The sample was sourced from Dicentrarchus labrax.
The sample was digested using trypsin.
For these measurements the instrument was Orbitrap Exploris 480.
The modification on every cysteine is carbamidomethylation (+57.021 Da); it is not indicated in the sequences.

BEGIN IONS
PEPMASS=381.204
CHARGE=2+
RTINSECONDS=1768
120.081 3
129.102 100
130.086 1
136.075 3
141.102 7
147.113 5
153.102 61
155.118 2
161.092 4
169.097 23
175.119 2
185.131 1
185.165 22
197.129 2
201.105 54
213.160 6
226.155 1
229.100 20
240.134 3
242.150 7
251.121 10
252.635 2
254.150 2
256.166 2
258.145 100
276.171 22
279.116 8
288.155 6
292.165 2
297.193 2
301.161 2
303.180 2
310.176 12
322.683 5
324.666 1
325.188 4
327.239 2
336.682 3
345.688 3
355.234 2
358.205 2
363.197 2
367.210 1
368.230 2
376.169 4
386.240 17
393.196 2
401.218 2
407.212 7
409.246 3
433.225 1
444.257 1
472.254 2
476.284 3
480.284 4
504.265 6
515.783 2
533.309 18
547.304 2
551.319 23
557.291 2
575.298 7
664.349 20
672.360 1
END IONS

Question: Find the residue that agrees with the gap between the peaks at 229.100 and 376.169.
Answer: Gap: 147.069 | Match: phenylalanine (F) | Residue mass: 147.068

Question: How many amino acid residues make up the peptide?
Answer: 7 amino acid residues.

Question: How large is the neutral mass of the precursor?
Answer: M = (m/z − 1.00728) × 2 = 760.393 Da.

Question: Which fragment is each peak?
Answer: 161.092 is y2, 258.145 is y3, 386.240 is y4, 533.309 is y5, 664.349 is y6, 229.100 is b2, 376.169 is b3, 504.265 is b4, 252.635 is b4++, 301.161 is b5++, 672.360 is b6, 336.682 is b6++, 240.134 is y3-H2O, 368.230 is y4-H2O, 201.105 is a2, 297.193 is KPA internal, 407.212 is MFK internal, 444.257 is FKPA internal, 120.081 is immonium F

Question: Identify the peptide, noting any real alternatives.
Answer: PMFKPAA (prob. 0.99)